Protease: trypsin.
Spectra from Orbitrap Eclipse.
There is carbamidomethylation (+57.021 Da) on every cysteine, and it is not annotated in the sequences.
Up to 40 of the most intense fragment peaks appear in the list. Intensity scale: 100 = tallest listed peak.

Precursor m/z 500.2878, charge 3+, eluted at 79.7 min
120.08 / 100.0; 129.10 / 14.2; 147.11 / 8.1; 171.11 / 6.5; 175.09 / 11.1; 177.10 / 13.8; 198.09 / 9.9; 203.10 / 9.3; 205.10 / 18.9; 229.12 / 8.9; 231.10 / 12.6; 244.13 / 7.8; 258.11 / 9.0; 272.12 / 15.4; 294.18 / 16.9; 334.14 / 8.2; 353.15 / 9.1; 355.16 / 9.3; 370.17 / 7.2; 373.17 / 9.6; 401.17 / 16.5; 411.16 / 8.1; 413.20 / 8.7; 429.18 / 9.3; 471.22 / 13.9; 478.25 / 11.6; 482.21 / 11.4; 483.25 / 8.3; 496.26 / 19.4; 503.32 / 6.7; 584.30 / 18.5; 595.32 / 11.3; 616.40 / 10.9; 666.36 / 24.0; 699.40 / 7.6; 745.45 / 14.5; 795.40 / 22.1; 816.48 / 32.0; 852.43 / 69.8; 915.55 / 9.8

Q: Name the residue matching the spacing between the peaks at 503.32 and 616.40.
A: Difference 113.08, in line with leucine or isoleucine (L/I) (residue mass 113.08).

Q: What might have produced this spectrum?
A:
1) TPGSQIVAELDKLK: very strong, 99%

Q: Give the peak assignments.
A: y1 at 147.11; y4 at 503.32; y5 at 616.40; y6 at 745.45; y7 at 816.48; y8 at 915.55; y13++ at 699.40; b5 at 471.22; b6 at 584.30; y1-H2O at 129.10; a2 at 171.11; internal PGSQ at 370.17